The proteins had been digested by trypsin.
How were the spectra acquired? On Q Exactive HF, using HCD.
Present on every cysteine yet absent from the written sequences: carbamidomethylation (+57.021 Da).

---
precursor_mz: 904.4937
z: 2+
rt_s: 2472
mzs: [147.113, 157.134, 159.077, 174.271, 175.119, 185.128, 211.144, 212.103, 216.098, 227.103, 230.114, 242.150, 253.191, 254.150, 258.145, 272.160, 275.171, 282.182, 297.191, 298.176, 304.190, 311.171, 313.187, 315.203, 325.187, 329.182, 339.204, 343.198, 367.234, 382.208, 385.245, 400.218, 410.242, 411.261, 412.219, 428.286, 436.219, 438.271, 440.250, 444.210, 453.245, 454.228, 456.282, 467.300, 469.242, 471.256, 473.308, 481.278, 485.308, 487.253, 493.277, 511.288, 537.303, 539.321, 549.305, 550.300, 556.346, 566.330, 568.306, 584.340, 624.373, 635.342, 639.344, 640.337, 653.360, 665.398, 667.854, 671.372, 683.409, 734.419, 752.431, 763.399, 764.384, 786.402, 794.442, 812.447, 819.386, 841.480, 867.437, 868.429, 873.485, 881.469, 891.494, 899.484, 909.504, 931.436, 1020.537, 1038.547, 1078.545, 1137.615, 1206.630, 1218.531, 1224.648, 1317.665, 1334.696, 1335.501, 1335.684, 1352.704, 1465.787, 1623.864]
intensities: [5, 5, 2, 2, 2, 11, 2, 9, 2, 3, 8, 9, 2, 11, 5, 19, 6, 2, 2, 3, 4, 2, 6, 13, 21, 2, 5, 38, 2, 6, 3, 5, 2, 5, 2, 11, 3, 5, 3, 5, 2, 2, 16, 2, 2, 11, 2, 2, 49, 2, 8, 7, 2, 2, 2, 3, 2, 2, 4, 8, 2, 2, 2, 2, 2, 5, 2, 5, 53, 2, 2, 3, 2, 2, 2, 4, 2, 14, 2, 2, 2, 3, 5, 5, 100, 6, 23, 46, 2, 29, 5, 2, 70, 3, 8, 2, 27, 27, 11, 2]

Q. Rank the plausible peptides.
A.
1) IASALQSVEPEPTPLQK (0.99)

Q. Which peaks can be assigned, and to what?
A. y8 (909.504); y11 (1224.648); y6 (683.409); y4 (485.308); y9 (1038.547); b4 (343.198); y10 (1137.615); y12 (1352.704); y12-17 (1335.684); y9-18 (1020.537); b4-18 (325.187); b3 (272.160); b5 (456.282); a4 (315.203); y13 (1465.787); b3-18 (254.150); b2 (185.128); a5 (428.286); internal LQ (242.150); internal ASA-18 (212.103); b6 (584.340); internal ASA (230.114); y12-18 (1334.696); y2 (275.171); internal ALQ (313.187); b7 (671.372); internal SALQ (400.218); y6-18 (665.398); internal PLQ (339.204); b5-18 (438.271); internal QSVE (444.210); b9 (899.484); y2-17 (258.145); a2 (157.134); y8-18 (891.494); y1 (147.113); y11-18 (1206.630); y7 (812.447); internal TPLQ (440.250); b9-18 (881.469); internal EP (227.103); internal PEPTPL (635.342); internal PTPLQ (537.303); b8-18 (752.431); a6 (556.346); internal PL (211.144); b6-18 (566.330); internal LQS (329.182); b7-18 (653.360); y12-18^2 (667.854); internal LQS-18 (311.171); y15 (1623.864); y7-18 (794.442); internal AS (159.077); internal QS (216.098); y4-18 (467.300)

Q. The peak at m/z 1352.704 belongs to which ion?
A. m/z: 1352.704 | Ion: y12 | Description: the last 12 residues (QSVEPEPTPLQK), charge 1+

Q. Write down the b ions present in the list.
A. b2, b3, b4, b5, b6, b7 and b9.